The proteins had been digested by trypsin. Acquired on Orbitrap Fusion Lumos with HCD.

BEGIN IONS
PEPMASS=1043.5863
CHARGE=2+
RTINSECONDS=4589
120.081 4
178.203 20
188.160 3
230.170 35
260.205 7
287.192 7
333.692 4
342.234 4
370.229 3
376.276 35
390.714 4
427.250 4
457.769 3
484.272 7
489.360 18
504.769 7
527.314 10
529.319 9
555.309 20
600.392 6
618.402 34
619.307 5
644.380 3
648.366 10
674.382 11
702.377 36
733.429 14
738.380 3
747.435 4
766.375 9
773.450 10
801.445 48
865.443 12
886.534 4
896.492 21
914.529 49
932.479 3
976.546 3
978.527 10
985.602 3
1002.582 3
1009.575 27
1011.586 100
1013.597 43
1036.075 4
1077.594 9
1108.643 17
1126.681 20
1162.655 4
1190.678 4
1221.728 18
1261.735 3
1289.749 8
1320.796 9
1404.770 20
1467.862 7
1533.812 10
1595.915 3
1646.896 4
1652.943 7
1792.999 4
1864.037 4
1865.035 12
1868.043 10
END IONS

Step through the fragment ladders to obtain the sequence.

Precursor m/z = 1043.5863, charge = 2+, neutral mass = 2085.158 Da.

y series, read from the C-terminus, beginning at water plus a proton (19.018):
y1 376.276: +357.258 = K(+229.16)
y2 489.360: +113.084 = L/I
y3 618.402: +129.042 = E
y4 733.429: +115.027 = D
y5 896.492: +163.063 = Y
y6 1009.575: +113.083 = L/I
y7 1108.643: +99.068 = V
y8 1221.728: +113.085 = L/I
y9 1320.796: +99.068 = V
y10 1467.862: +147.066 = F
y 1595.915: +128.053 = maybe Q, or A + G; order not shown
y 1652.943: +57.028 = G
Intact peptide (MH+) less the final y ion: 433.22 = maybe G + M(+15.99), after taking off the terminal +229.16; order not shown

b series from the N-terminal end, starting value H+ (1.007):
b1 287.192: +286.185 = G with the terminal +229.16
b 619.307: +332.115 = an unread stretch
b 766.375: +147.068 = F
b 865.443: +99.068 = V
b 978.527: +113.084 = L/I
b 1077.594: +99.067 = V
b 1190.678: +113.084 = L/I

Joining the ladders at b 287.192 and y 1652.943: 147.04 = M(+15.99)

Putting the steps together: (tmt)-GM(ox)G<128.053>FVLVLYDELK(tmt). This is not a full sequence. I and L are not distinguished.

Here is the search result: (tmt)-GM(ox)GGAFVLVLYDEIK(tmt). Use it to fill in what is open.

- GA: calculated 128.059, observed 128.053
The peptide's calculated mass is 2085.159 Da.

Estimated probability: 0.99
Fragment annotation:
1011.586	p-CH4SO(2+)
914.529	b8-CH4SO
801.445	b7-CH4SO
1013.597	b9-CH4SO
702.377	b6-CH4SO
376.276	y1
230.170	whole tag
618.402	y3
1009.575	y6
896.492	y5
1126.681	b10-CH4SO
1404.770	b12-CH4SO
555.309	b5-CH4SO
1221.728	y8
489.360	y2
1108.643	y7
733.429	y4
865.443	b7
978.527	b8
1533.812	b13-CH4SO
766.375	b6
1077.594	b9
1320.796	y9
1289.749	b11-CH4SO
1652.943	y13
1467.862	y10
484.272	b4-CH4SO
287.192	b1
600.392	y3-H2O
619.307	b5
1646.896	b14-CH4SO
1190.678	b10
427.250	b3-CH4SO
120.081	imm F
370.229	b2-CH4SO
738.380	a6
1595.915	y12